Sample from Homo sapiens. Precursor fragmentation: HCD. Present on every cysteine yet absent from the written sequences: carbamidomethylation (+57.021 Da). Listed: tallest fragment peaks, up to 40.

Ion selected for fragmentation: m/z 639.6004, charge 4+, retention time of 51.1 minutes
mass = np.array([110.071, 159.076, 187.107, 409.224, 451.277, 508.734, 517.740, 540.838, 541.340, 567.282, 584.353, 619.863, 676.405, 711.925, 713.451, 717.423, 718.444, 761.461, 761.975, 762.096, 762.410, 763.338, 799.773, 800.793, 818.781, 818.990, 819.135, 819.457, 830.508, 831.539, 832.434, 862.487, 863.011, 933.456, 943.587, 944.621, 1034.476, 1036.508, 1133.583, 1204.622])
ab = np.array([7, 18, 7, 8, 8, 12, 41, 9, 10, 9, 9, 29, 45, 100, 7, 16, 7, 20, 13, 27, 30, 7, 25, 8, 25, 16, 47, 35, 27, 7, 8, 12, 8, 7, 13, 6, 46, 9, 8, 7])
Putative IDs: {"TGISRETSSDVALASHILTALREK": "99%"}
Formula: C108H187N33O38; Bonds covered: 10 of 23; Observed mass: 2554.372 Da; Order taken from the database: I3-S8, S9-D10, A14-H16, T19-K24
Annotated peaks: 110.071: imm(H); 159.076: b2; 451.277: y12^3; 508.734: b10-H2O^2; 517.740: b10^2; 619.863: y11^2; 676.405: y12^2; 711.925: y13^2; 717.423: y6; 761.461: y14^2; 799.773: y22^3; 818.781: y23^3; 830.508: y7; 862.487: y16^2; 943.587: y8; 1034.476: b10